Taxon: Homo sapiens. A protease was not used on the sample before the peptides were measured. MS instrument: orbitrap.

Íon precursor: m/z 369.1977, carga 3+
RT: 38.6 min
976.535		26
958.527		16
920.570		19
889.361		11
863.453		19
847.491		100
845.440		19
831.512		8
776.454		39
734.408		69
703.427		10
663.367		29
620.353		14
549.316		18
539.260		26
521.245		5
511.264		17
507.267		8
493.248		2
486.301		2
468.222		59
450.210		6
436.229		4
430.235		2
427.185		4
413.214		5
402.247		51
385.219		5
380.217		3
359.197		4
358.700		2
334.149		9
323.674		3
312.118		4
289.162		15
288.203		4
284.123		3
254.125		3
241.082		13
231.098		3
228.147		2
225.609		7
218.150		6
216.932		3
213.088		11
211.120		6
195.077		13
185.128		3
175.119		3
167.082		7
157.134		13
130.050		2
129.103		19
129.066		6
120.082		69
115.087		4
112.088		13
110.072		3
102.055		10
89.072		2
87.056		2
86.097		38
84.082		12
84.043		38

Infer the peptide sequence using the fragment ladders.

Taking the precursor at m/z 369.1977 with its charge of 3+, we get a neutral mass of 1104.571 Da.

y ions: C-terminus first, starting mass water plus a proton (19.018):
y2 288.203: +269.185 = possibly L/I + R (order not shown)
y3 402.247: +114.044 = N
y4 549.316: +147.069 = F
y5 620.353: +71.037 = A
y6 776.454: +156.101 = R
y7 847.491: +71.037 = A
y8 976.535: +129.044 = E
MH+ exceeds the last y ion by 129.04, corresponding to E

Partial sequence: EEARAFN[269.185 Da].

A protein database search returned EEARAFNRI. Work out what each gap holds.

269.185: RI, 269.185 by calculation
The peptide's calculated mass is 1104.568 Da.

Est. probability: 99%
Peak identities: 288.203 (y2 +RI), 402.247 (y3 +N), 549.316 (y4 +F), 620.353 (y5 +A), 776.454 (y6 +R), 847.491 (y7 +A), 976.535 (y8 +E), 385.219 (y3-17), 380.217 (y6-17^2), 958.527 (y8-18), 241.082 (b2-18), 312.118 (b3-18), 468.222 (b4-18), 539.260 (b5-18), 102.055 (a1), 231.098 (a2), 228.147 (internal AR), 86.097 (immonium L/I), 87.056 (immonium N), 112.088 (immonium R-17), 120.082 (immonium F)